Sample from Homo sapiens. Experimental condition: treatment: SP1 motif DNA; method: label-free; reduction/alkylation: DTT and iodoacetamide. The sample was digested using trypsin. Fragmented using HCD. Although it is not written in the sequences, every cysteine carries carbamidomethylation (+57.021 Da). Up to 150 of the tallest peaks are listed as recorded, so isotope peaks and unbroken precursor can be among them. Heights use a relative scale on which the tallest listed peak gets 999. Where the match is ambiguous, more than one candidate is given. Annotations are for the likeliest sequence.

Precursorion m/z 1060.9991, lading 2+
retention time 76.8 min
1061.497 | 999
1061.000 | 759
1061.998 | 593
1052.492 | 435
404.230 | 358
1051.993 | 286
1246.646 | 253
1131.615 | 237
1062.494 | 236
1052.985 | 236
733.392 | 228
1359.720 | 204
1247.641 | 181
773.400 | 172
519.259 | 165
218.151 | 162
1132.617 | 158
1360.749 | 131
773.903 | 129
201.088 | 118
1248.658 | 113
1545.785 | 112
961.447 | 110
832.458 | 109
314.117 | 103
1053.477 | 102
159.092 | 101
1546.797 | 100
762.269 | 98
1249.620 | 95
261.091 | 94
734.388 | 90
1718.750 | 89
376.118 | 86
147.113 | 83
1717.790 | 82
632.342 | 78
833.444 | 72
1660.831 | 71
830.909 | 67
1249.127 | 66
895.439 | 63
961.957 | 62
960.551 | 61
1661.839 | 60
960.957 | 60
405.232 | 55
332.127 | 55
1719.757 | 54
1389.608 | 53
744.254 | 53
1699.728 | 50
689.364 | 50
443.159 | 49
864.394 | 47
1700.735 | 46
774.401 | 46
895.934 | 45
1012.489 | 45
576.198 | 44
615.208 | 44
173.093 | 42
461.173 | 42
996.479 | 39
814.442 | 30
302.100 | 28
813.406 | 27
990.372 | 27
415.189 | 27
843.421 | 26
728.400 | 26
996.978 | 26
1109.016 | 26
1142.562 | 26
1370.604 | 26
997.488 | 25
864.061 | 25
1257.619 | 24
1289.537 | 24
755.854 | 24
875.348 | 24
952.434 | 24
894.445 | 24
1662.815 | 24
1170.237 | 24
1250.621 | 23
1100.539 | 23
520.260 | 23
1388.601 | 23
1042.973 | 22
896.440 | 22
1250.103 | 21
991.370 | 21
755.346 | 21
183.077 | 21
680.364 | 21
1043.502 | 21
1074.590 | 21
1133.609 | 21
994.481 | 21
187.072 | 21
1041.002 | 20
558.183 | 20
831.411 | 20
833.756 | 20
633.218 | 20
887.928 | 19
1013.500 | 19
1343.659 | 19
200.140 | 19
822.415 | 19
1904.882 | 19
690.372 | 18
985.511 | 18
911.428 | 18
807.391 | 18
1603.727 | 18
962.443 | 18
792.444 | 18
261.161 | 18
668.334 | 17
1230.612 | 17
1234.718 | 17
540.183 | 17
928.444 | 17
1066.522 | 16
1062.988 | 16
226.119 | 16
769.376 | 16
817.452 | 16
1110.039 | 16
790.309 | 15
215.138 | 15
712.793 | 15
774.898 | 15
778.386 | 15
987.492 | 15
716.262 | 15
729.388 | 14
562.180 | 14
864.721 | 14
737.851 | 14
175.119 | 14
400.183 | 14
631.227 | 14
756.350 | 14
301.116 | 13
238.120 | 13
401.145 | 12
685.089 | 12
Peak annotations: 147.113 -> y1 +K; 218.151 -> y2 +A; 404.230 -> y3 +W; 519.259 -> y4 +D; 632.342 -> y5 +L; 733.392 -> y6 +T; 832.458 -> y7 +V; 960.551 -> y8 +K; 1074.590 -> y9 +N; 1131.615 -> y10 +G; 1246.646 -> y11 +D; 1359.720 -> y12 +I; 680.364 -> y12^2; 1545.785 -> y14 +GE; 773.400 -> y14^2; 1660.831 -> y15 +D; 830.909 -> y15^2; 895.439 -> y16^2 +E; 960.957 -> y17^2 +M; 996.479 -> y18^2 +A; 201.088 -> b2 +EA; 332.127 -> b3 +M; 461.173 -> b4 +E; 576.198 -> b5 +D; 633.218 -> b6 +G; 762.269 -> b7 +E; 875.348 -> b8 +I; 990.372 -> b9 +D; 1289.537 -> b12 +GNK; 1388.601 -> b13 +V; 1717.790 -> b16 +TLD; 952.434 -> b17^2 +W; 200.140 -> y2-18; 814.442 -> y7-18; 822.415 -> y15-17^2; 183.077 -> b2-18; 314.117 -> b3-18; 443.159 -> b4-18; 558.183 -> b5-18; 615.208 -> b6-18; 744.254 -> b7-18; 1370.604 -> b13-18; 1699.728 -> b16-18; 173.093 -> a2; 1051.993 -> parent-18^2; 1052.492 -> parent-17^2; 1061.000 -> parent^2; 187.072 -> internal GE; 215.138 -> internal TL; 261.091 -> internal ME; 302.100 -> internal EDG; 376.118 -> internal MED; 400.183 -> internal IDGN; 159.092 -> W immonium; 405.232 -> y3 13C; 520.260 -> y4 13C; 734.388 -> y6 13C; 773.903 -> y14^2 13C; 774.401 -> y14^2 13C2; 774.898 -> y14^2 13C3; 831.411 -> y15^2 13C; 895.934 -> y16^2 13C; 896.440 -> y16^2 13C2; 991.370 -> b9 13C; 996.978 -> y18^2 13C; 997.488 -> y18^2 13C2; 1052.985 -> parent-17^2 13C; 1061.497 -> parent^2 13C; 1061.998 -> parent^2 13C2; 1062.494 -> parent^2 13C3; 1132.617 -> y10 13C; 1247.641 -> y11 13C; 1546.797 -> y14 13C; 1661.839 -> y15 13C; 1700.735 -> b16-18 13C
Peptide call: EAMEDGEIDGNKVTLDWAK - confident
Mods: none; Calculated monoisotopic mass: 2119.9732 Da; Mass error: +4.9 ppm; Bond coverage: 18 of 18; Protein match: Nucleolin (NCL, P19338); Residues the ladder does not order: none